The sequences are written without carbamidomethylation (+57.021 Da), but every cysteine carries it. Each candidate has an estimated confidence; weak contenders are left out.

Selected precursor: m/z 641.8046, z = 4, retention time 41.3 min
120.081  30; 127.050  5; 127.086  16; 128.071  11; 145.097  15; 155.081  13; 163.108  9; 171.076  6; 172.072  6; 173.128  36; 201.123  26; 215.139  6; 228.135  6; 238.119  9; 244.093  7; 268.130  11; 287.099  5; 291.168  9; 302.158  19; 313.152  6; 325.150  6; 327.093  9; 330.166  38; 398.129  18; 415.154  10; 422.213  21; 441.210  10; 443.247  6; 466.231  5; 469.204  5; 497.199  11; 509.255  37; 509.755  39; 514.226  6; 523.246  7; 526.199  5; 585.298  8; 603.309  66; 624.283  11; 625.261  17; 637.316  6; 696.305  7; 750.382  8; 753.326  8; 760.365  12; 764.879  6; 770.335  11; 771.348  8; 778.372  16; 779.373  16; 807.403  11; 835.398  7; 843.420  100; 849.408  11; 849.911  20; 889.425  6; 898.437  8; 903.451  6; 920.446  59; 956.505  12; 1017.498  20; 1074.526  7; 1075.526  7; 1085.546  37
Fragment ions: nothing assigned
Call: no peptide assigned

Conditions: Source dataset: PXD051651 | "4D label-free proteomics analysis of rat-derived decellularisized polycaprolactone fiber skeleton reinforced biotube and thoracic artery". Biological source: Rattus norvegicus. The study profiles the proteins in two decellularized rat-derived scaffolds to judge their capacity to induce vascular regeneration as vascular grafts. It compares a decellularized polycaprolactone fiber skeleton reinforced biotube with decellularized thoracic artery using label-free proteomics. The sample: material: decellularized polycaprolactone fiber reinforced biotube. The peptides come from proteins digested with trypsin. Fragmentation by HCD; spectra measured on Orbitrap Fusion.